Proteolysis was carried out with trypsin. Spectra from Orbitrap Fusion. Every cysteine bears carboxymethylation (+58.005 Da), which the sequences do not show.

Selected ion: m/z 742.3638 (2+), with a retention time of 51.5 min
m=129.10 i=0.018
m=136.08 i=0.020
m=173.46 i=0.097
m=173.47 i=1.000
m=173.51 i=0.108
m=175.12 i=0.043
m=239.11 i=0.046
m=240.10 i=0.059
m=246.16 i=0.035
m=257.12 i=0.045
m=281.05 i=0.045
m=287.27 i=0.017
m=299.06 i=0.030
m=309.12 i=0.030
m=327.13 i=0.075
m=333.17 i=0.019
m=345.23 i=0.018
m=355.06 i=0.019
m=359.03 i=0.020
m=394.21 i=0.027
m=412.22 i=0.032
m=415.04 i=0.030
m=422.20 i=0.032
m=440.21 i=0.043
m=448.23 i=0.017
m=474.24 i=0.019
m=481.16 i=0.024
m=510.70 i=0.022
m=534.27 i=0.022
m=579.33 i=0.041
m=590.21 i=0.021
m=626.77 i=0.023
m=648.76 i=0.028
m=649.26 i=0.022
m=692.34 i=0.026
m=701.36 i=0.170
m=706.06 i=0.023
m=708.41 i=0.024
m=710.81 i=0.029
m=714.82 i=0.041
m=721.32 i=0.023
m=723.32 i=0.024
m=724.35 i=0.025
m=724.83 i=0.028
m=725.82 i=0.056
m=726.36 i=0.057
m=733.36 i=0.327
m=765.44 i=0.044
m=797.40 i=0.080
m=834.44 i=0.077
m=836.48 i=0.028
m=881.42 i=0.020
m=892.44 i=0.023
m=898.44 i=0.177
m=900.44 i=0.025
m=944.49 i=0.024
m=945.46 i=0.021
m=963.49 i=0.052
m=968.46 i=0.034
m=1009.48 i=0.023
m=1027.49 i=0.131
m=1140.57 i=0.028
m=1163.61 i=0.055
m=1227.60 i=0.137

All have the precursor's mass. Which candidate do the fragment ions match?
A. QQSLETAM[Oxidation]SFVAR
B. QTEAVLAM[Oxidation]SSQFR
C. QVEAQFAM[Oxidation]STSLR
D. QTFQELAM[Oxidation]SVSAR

A, i.e. QQSLETAM[Oxidation]SFVAR. Matched b and y ions per candidate: 11 for A, 1 for B, 1 for C and 2 for D.

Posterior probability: 99%
Peaks accounted for: 175.12 y1, 246.16 y2, 345.23 y3, 579.33 y5, 726.36 y6, 797.40 y7, 898.44 y8, 1027.49 y9, 1140.57 y10, 1227.60 y11, 257.12 b2, 834.44 y8-CH4SO, 881.42 y8-NH3, 963.49 y9-CH4SO, 1009.48 y9-H2O, 1163.61 y11-CH4SO, 239.11 b2-H2O, 240.10 b2-NH3, 327.13 b3-NH3, 440.21 b4-NH3, 733.36 precursor-H2O++